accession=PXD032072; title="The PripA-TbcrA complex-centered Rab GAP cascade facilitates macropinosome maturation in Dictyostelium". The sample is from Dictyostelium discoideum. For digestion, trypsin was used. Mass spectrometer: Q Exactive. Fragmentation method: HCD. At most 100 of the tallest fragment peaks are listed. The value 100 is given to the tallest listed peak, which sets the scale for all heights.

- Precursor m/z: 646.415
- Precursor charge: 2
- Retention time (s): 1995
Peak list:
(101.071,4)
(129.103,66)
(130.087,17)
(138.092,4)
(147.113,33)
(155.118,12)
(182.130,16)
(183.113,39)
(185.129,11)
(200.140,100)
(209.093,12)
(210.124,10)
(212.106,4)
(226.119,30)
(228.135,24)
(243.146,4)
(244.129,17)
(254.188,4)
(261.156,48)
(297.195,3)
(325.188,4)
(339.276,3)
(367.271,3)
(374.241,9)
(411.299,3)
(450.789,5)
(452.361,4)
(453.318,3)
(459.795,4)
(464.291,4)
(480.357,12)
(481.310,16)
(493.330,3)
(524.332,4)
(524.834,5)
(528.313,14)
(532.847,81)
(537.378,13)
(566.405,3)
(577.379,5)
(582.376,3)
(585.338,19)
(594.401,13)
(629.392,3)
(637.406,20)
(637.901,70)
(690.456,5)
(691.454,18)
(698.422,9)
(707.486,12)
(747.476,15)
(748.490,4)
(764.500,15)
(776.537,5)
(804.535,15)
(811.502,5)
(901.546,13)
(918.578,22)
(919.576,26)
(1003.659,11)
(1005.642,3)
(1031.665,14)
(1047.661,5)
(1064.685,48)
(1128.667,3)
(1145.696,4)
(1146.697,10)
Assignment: QVPK(me2)LLGPGLNK [90%]
Chemical formula: C60H106N16O15 | Backbone bonds with an ion: 10 of 11 | Protein match: Large ribosomal subunit protein uL1 (rpl10a, Q86L05) | Location: 119-130 | Species: Dictyostelium discoideum | Order taken from the database: P8-G9
Ions assigned: a1 101.071 | y1-H2O 129.103 | y1-NH3 130.087 | y1 147.113 | a2 200.140 | b2-H2O 210.124 | internal GPG 212.106 | b2 228.135 | y2-H2O 243.146 | y2-NH3 244.129 | internal PK(me2) 254.188 | y2 261.156 | a3 297.195 | b3 325.188 | internal PK(me2)L 367.271 | y3 374.241 | b9-H2O^2 450.789 | a4 453.318 | b9^2 459.795 | b4-NH3 464.291 | internal PK(me2)LL 480.357 | b4 481.310 | y10-NH3^2 524.332 | y10-NH3^2 13C 524.834 | y5 528.313 | y10^2 532.847 | internal PK(me2)LLG 537.378 | a5 566.405 | b5-NH3 577.379 | y11^2 582.376 | y6 585.338 | b5 594.401 | p-H2O^2 637.406 | p-NH3^2 637.901 | b6-NH3 690.456 | y7 698.422 | b6 707.486 | b7-NH3 747.476 | b7 764.500 | y8 811.502 | b9-NH3 901.546 | b9 918.578 | b10 1031.665 | y10-NH3 1047.661 | y10 1064.685 | b11 1145.696